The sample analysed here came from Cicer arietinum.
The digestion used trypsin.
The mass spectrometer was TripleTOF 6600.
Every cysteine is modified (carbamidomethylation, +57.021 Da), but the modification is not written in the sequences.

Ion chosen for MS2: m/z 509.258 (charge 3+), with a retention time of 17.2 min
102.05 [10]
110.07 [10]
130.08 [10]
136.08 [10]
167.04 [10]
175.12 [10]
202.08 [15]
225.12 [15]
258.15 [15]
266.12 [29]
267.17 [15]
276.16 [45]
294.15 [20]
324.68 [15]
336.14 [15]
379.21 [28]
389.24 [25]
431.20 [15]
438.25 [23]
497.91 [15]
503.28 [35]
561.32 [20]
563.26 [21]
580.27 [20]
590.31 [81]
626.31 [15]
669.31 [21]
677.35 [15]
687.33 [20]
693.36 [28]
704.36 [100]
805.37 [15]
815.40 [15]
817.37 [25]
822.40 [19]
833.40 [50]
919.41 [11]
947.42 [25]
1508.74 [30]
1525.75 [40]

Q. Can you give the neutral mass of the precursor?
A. 1524.752 Da, where the mass equals 3 times (m/z − 1.00728).

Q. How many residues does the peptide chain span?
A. Residues: 13.

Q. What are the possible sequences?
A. LQHSLNENSNLEK (0.95)

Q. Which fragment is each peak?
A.
102.05	E immonium
110.07	H immonium
202.08	internal NS
225.12	b2-NH3
258.15	y2-H2O
266.12	internal QH
276.16	y2
379.21	b3
389.24	y3
503.28	y4
561.32	b5-H2O
590.31	y5
687.33	y6-NH3
693.36	b6
704.36	y6
805.37	b7-NH3
815.40	y7-H2O
822.40	b7
833.40	y7
1525.75	precursor

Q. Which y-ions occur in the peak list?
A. y2, y3, y4, y5, y6 and y7.

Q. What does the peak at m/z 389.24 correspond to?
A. The peak at m/z 389.24 is the ion y3, which here means the last 3 residues (LEK), charge 1+.